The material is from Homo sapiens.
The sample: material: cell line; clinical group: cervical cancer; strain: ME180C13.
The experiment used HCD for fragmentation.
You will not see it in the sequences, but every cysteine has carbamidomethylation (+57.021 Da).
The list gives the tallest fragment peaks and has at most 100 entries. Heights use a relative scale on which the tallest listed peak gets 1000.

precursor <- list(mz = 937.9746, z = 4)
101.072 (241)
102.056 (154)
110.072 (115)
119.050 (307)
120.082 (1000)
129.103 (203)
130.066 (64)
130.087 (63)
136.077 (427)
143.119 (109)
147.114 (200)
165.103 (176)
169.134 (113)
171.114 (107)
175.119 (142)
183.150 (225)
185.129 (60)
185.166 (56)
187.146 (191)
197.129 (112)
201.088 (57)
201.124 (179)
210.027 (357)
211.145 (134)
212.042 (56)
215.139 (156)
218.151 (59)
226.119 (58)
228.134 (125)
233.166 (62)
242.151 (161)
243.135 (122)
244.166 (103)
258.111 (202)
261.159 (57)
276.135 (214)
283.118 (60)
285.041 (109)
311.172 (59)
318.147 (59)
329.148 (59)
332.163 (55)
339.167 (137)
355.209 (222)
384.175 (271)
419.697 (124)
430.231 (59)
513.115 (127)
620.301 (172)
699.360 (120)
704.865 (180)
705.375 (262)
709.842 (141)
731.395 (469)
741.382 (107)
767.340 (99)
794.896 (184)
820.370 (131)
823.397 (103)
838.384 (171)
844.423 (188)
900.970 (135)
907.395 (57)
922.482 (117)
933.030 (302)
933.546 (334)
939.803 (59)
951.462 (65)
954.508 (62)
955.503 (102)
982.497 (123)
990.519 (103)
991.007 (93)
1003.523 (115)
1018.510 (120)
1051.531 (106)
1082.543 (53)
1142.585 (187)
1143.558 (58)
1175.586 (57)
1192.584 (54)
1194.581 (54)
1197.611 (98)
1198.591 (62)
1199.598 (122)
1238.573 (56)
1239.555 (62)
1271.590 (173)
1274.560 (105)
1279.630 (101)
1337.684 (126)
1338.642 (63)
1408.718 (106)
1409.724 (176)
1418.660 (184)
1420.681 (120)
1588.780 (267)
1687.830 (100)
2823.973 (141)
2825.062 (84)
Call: [Acetyl]-LRFQSAAIGALQEASEAYLVGLFEDTNLCAIHAK (90%)
Error: -6.3 ppm
Share of listed intensity explained: 38%
Cleavages seen: 13 of 33
Source protein: Histone H3.3 (H3-3A, P84243)
Location: 83-116
Taxon: Homo sapiens
Precursor neutral mass: 3747.869 Da
Explained peaks: 147.114 [y(1)], 218.151 [y(2)], 355.209 [y(3)], 699.360 [y(6)], 1142.585 [y(10)], 1271.590 [y(11)], 1418.660 [y(12)], 709.842 [y(12)(2+)], 1588.780 [y(14)], 794.896 [y(14)(2+)], 1687.830 [y(15)], 844.423 [y(15)(2+)], 900.970 [y(16)(2+)], 982.497 [y(17)(2+)], 1082.543 [y(19)(2+)], 1198.591 [y(33)(3+)], 129.103 [y(1)-H2O], 130.087 [y(1)-NH3], 201.124 [y(2)-NH3], 1337.684 [y(24)-H2O(2+)], 705.375 [b(13)-H2O(2+)], 741.382 [b(14)-NH3(2+)], 242.151 [internal-AIG], 329.148 [internal-QEA], 101.072 [imm(Q)], 102.056 [imm(E)], 110.072 [imm(H)], 120.082 [imm(F)], 136.077 [imm(Y)]